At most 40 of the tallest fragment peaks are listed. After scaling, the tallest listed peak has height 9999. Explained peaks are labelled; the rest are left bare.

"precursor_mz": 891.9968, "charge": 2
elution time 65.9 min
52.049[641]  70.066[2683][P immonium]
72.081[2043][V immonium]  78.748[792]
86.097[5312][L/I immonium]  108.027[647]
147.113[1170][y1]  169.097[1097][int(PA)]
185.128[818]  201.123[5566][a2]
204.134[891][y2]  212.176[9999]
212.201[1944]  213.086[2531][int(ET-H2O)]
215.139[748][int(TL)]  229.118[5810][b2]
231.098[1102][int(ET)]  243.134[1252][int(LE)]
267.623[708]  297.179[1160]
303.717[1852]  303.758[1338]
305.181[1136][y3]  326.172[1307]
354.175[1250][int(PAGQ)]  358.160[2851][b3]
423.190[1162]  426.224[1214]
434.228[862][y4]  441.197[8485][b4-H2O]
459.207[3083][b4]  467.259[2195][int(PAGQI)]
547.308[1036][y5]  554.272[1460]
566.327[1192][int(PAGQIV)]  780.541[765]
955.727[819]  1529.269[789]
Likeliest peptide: DLETLPAGQIVVLETGK
Confidence: 0.99
Modifications: none
Bond coverage: 8 of 16
Precursor neutral mass: 1781.979 Da
Order not shown by the fragments: D1-L2, L5-V12

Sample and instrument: The material is from Fructobacillus tropaeoli. Conditions of this sample: strain: CRL 2034; material: cell-free extract; medium: MRSf; time: 24 h growth; extract: size-exclusion chromatography selenium peak fraction, trypsin digest. Cleaved with trypsin. Acquisition: HCD on Q Exactive HF.